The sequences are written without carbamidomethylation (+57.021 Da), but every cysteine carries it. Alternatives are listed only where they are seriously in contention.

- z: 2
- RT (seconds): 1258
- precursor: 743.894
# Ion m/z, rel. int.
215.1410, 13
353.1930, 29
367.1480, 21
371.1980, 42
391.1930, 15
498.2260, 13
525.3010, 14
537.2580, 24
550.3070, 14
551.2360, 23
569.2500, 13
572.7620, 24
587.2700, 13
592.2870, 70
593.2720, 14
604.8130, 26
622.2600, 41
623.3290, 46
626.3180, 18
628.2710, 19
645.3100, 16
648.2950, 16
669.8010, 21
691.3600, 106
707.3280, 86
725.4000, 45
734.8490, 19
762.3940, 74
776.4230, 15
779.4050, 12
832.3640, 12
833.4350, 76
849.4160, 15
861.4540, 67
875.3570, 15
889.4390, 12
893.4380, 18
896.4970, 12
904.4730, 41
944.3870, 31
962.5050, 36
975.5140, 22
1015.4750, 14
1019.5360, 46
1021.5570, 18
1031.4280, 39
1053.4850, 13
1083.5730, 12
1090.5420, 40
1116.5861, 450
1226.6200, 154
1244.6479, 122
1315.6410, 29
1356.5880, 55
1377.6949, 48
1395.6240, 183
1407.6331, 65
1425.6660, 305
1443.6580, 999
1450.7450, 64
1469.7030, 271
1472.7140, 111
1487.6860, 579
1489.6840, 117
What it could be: {"EIQPGTVAVGTMQR": "confident"}
Modifications: none
Elemental formula: C62H107N19O21S
Cleavages seen: 8 of 13
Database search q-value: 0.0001
Precursor neutral mass: 1485.773 Da
Fragment ions: 215.1410 a(2) | 371.1980 b(3) | 592.2870 y(5) | 626.3180 b(6) | 691.3600 y(6) | 762.3940 y(7) | 779.4050 b(8)-NH3 | 861.4540 y(8) | 962.5050 y(9) | 1019.5360 y(10) | 1116.5861 y(11) | 1226.6200 y(12)-H2O | 1244.6479 y(12)

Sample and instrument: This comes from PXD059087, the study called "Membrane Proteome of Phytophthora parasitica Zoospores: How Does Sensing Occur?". organism=Phytophthora nicotianae. The sample: material: zoospore flagella membrane fraction; time: zoospore stage; medium: V8 liquid medium, then 2% water agar for 7 days, zoospores released in water; extract: membrane-enriched (Mem-PER), SDS-PAGE gel band in-gel tryptic digest. Peptides were produced with trypsin as the protease. Source instrument: timsTOF Pro.